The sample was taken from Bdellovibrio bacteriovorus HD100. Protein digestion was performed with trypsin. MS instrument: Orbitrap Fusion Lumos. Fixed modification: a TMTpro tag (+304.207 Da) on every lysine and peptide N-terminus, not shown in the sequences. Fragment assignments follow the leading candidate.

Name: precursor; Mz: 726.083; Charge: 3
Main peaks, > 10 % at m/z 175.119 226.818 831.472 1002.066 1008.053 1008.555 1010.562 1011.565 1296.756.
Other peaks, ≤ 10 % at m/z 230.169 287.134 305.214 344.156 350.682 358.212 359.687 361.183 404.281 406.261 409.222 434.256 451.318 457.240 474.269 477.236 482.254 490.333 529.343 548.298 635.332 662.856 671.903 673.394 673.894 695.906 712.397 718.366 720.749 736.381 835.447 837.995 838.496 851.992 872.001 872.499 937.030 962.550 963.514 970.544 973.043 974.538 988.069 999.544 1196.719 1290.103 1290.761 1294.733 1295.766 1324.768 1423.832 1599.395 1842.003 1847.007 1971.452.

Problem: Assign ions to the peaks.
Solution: 175.119 = y1 +R, 361.183 = y3 +GE, 474.269 = y4 +I, 831.472 = y7 +PFI, 872.001 = y15²⁺, 434.256 = b1 +E, 548.298 = b2 +N, 635.332 = b3 +S, 736.381 = b4 +T, 835.447 = b5 +V, 963.514 = b6 +Q, 673.394 = b9²⁺ +LIR, 851.992 = b12²⁺ +PFI, 287.134 = y2-NH3, 344.156 = y3-NH3, 457.240 = y4-NH3, 970.544 = y8-NH3, 1196.719 = y10-NH3, 1324.768 = y11-NH3, 1423.832 = y12-NH3, 718.366 = b4-H2O, 406.261 = a1, 358.212 = PFI internal, 305.214 = tag ion, 673.894 = b9²⁺ M+1, 872.499 = y15²⁺ M+1

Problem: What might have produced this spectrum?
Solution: ENSTVQLIRPFIIGER
Reliability: firm, 99%